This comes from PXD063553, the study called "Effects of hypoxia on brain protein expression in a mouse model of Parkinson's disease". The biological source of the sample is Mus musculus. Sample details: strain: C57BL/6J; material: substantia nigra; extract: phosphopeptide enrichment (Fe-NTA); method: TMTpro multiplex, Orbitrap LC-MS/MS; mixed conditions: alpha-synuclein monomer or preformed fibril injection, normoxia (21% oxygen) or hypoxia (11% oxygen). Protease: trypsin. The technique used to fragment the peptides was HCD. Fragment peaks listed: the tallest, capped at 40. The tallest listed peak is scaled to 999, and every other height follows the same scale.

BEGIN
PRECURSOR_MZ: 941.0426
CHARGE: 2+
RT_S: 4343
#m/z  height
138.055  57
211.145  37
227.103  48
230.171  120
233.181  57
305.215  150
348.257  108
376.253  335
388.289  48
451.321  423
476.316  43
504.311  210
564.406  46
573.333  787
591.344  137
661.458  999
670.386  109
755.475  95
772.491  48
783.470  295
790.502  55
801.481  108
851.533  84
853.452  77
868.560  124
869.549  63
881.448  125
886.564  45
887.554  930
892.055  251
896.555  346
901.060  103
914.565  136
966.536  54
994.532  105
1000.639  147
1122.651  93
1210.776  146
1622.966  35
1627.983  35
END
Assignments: {"y1": 451.321, "y2": 564.406, "y3": 661.458, "y4": 790.502, "y5": 887.554, "y6": 1000.639, "y8": 1210.776, "b1": 376.253, "b2": 504.311, "b5": 881.448, "b6": 994.532, "y4-18": 772.491, "y5-18": 869.549, "b3-98": 573.333, "b4-98": 670.386, "b5-98": 783.470, "b6-98": 896.555, "b8-98": 1122.651, "a1": 348.257, "a2": 476.316, "a5": 853.452, "a6": 966.536, "precursor-98^2": 892.055, "int. PL": 211.145, "int. PE": 227.103, "tag ion": 305.215}
Best hit: [+304.2071]-AQS[+79.9663]PLLPEPLK[+304.2071]
Match probability: 99%
Monoisotopic mass: 1880.0669 Da
Precursor mass error: +2.0 ppm
Explained intensity: 84%
Bonds covered: 9 of 10
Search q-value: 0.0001
Measured neutral mass: 1880.071 Da